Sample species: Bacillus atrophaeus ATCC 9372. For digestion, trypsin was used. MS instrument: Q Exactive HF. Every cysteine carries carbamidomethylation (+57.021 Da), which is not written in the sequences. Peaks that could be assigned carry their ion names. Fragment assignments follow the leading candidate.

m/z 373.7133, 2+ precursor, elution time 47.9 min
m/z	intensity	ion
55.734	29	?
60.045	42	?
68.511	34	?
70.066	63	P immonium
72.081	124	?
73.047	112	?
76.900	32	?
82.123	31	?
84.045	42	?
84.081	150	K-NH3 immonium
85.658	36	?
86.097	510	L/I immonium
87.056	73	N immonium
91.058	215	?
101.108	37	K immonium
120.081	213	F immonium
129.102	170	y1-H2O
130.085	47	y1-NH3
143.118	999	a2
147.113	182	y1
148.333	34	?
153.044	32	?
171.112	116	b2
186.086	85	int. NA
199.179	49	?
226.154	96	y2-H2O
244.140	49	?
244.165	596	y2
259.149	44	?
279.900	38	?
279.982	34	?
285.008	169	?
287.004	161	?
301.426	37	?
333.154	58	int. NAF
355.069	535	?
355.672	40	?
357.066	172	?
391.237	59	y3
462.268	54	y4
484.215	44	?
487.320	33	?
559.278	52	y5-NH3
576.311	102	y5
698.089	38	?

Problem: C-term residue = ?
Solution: K = lysine.

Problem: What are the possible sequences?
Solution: GLNAFPK (99%)

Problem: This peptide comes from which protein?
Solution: YthA (BATR1942_13150, A0ABM5M0K8), residues 305 to 311.

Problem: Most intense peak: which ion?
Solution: Peak at m/z 143.118, assigned a2: the first 2 residues (GL), charge 1+, minus CO.

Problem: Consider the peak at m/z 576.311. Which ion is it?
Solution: Assignment for m/z 576.311: y5, i.e. the last 5 residues (NAFPK), charge 1+.